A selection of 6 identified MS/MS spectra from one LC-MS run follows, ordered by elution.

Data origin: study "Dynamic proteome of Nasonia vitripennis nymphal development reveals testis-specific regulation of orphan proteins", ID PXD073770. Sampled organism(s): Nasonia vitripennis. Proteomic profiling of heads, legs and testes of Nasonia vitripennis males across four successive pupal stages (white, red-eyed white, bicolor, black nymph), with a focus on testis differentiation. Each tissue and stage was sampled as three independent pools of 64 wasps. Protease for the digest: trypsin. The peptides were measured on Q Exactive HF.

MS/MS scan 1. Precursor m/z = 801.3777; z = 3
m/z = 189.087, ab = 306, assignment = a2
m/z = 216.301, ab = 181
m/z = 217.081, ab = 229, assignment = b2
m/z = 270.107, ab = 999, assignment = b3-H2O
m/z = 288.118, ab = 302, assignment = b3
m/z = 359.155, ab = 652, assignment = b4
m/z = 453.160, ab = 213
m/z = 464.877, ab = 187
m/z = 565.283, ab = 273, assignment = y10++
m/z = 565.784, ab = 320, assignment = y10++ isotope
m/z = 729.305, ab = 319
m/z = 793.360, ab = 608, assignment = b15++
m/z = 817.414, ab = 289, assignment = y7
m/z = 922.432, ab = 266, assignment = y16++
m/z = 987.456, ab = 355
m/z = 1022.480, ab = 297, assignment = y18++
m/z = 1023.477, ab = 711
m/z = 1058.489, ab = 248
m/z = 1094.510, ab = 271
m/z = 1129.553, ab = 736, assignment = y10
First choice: DTAAAESQQKDQPSQSQQQAQK
Match probability: 90%
Also possible: none close

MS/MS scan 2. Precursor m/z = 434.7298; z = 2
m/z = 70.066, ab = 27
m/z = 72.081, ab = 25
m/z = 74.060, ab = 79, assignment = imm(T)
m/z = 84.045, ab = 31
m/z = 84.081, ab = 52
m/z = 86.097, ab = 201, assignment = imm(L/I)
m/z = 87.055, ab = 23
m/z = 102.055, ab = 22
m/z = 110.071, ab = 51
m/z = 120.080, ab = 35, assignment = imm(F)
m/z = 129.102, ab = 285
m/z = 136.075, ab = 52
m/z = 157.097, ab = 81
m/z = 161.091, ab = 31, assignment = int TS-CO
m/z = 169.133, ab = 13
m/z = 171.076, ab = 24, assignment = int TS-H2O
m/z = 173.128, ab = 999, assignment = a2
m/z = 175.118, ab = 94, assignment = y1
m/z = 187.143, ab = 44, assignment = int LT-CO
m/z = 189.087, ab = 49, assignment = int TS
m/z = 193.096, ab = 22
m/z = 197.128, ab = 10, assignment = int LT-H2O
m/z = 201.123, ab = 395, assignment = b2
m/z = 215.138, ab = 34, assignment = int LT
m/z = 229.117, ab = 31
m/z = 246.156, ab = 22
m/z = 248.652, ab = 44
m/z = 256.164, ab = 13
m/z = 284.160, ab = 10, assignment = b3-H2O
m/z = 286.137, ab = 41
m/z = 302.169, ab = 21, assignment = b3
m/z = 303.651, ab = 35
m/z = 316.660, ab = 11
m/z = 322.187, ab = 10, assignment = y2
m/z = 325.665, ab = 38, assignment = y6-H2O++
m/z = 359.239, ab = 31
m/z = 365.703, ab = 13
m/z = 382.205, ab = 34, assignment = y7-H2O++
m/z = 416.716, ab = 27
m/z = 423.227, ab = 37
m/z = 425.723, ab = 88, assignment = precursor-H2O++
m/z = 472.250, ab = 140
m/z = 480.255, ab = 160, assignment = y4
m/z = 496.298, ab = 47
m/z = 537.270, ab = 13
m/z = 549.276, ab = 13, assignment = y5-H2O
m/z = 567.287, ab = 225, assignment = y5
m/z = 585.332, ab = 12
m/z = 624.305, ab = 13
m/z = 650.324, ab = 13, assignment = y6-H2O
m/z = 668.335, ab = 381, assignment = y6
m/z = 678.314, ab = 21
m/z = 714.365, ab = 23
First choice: SLTSGTFR
Match probability: 99%
Also possible: none close

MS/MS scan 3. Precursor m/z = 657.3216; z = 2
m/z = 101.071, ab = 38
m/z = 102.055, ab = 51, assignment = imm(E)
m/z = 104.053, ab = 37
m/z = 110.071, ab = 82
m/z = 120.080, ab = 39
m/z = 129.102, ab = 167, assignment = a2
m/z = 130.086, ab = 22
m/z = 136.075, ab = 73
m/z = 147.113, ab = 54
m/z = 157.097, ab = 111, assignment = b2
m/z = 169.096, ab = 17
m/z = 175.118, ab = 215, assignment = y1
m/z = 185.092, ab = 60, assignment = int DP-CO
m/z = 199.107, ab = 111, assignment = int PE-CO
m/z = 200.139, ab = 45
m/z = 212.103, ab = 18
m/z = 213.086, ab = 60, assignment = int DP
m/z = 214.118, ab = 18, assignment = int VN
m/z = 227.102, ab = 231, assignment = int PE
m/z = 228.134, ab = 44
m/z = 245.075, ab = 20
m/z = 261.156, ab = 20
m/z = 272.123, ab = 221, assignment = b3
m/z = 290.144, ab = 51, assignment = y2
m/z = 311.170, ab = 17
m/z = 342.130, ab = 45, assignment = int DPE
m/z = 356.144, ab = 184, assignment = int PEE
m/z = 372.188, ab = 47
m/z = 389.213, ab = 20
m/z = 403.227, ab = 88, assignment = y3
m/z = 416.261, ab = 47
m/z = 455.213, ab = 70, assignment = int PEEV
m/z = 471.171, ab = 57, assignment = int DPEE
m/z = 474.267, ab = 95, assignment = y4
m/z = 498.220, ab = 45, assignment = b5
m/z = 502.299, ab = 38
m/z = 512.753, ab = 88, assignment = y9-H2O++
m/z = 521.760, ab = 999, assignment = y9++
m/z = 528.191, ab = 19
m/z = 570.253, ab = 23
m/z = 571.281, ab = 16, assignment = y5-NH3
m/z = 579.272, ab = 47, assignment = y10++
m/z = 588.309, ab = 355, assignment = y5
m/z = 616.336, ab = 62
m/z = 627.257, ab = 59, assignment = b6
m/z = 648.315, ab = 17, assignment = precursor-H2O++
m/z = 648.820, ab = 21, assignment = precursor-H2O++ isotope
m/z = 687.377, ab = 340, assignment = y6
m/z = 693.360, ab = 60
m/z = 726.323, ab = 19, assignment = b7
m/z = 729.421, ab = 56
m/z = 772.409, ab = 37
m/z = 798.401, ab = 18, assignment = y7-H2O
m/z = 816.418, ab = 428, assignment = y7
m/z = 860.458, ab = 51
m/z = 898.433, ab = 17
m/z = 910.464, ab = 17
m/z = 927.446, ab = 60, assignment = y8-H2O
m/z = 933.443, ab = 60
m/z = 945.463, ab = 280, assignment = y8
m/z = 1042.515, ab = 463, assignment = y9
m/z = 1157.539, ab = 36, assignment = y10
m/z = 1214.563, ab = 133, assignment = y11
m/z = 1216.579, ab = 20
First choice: VGDPEEVNALDR
Match probability: 99%
Also possible: none close
Further peaks fit a co-eluting peptide: M[Oxidation]SM[Oxidation]KEVDEQMLNIQNK/3 at m/z 657.30, with y1 (147.113) | y2 (261.156) | y3 (389.213) | y4 (502.299) | y5 (616.336) | y6 (729.421) | y7 (860.458)

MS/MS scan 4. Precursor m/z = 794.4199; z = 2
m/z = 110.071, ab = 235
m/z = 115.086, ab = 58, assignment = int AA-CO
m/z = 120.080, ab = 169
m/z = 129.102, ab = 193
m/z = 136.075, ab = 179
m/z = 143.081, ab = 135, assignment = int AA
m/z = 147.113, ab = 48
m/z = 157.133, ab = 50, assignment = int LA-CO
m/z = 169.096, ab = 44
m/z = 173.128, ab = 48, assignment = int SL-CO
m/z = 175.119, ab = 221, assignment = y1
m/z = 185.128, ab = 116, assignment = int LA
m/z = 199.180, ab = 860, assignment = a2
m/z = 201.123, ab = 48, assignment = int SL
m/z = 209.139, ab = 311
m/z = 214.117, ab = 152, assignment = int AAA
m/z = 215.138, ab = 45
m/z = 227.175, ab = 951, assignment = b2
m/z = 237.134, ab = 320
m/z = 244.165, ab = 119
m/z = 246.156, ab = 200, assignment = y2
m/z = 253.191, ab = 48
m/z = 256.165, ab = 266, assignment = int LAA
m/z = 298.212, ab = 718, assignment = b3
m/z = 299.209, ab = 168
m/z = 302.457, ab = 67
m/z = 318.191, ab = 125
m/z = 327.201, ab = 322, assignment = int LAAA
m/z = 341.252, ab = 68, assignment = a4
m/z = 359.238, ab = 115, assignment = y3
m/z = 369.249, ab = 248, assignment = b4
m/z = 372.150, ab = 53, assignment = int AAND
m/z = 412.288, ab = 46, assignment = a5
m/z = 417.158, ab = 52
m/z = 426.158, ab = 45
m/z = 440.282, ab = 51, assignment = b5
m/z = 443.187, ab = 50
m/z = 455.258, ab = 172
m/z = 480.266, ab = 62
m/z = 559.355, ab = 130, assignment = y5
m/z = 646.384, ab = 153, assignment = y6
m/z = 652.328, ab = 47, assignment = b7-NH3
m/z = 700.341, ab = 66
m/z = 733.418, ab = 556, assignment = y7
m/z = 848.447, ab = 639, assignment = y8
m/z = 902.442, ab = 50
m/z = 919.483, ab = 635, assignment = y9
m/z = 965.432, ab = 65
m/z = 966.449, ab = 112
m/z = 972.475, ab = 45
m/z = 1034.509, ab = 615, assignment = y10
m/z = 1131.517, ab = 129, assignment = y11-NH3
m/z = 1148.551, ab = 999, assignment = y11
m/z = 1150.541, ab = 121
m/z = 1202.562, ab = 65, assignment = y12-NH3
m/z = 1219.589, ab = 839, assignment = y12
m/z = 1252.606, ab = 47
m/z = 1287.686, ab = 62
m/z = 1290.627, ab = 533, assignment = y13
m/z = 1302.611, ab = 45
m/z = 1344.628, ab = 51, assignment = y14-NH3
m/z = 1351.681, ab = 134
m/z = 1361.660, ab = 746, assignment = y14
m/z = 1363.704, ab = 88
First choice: ILAAANDADSSSLLAR
Match probability: 99%
Also possible: none close

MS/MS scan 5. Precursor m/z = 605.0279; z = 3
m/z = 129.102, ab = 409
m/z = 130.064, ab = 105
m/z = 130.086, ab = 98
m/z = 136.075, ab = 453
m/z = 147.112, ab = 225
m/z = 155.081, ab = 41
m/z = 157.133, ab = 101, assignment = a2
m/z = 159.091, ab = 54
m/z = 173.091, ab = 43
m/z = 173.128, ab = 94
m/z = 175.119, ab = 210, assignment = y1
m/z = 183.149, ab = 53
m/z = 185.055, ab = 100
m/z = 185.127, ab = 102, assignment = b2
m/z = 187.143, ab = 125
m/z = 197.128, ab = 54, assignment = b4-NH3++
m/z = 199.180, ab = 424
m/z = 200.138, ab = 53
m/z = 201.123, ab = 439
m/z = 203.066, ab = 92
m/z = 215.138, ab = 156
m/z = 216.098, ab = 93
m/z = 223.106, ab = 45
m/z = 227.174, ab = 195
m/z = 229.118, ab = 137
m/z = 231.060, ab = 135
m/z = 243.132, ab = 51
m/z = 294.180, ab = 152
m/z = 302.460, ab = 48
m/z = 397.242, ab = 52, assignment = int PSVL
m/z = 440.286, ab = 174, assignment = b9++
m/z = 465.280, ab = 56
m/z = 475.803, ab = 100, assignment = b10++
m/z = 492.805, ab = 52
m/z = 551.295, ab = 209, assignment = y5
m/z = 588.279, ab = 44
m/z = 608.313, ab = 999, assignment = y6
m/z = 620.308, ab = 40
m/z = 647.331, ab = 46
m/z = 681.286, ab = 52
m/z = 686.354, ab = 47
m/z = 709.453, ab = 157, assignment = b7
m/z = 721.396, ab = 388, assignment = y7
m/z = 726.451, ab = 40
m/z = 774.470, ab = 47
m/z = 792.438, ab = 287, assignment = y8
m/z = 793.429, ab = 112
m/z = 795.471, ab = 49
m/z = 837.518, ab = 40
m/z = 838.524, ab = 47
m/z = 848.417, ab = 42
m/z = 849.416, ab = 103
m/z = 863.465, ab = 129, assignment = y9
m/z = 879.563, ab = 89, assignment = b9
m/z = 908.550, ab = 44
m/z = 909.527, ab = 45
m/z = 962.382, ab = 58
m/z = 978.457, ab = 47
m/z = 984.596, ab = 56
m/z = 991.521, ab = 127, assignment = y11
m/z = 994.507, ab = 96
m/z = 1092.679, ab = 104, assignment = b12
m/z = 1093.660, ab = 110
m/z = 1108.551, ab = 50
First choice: LAKPSVLIGAAAIGGAFTR
Match probability: 99%
Also possible: none close

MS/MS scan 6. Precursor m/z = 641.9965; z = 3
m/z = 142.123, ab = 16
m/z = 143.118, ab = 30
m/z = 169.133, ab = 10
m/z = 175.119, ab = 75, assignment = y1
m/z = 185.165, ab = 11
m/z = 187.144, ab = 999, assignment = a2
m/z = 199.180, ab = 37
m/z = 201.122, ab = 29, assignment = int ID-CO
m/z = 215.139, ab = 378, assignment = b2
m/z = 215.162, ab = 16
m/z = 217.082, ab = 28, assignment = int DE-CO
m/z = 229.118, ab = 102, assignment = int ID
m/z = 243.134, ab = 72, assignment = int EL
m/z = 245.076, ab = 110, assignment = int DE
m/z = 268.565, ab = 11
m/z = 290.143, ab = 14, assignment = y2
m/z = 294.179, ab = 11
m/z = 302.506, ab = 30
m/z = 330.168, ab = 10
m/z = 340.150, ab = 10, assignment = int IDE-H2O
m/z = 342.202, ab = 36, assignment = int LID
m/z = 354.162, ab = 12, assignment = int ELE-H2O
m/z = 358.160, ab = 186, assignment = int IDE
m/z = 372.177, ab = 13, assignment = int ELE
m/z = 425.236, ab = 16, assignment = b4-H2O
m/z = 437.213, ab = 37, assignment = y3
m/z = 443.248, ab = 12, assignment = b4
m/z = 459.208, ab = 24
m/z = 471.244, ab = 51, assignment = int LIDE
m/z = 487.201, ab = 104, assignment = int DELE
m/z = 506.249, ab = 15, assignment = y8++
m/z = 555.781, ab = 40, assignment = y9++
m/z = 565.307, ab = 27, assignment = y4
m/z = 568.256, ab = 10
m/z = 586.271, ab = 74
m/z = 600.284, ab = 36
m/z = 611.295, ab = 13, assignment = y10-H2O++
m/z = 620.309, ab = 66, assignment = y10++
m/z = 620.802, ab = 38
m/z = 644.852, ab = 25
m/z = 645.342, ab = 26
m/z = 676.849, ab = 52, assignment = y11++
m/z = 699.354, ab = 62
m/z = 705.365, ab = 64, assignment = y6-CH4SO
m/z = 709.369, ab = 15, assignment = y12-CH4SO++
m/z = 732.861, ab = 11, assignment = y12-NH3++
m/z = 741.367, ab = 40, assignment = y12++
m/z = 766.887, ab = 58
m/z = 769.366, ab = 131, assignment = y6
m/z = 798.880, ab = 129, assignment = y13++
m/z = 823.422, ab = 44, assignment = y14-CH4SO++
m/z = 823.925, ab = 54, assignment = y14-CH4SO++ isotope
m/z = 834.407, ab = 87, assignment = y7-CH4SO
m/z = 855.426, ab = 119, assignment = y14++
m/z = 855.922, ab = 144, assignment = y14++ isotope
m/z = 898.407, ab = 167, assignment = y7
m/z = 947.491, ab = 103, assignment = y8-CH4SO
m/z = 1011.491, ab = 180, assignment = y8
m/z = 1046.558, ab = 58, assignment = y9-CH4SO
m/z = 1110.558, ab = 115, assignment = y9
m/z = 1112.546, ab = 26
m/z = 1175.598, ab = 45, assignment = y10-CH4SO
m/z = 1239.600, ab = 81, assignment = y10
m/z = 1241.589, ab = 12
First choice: TLIDELEVIEGM[Oxidation]KFDR
Match probability: 99%
Also possible: none close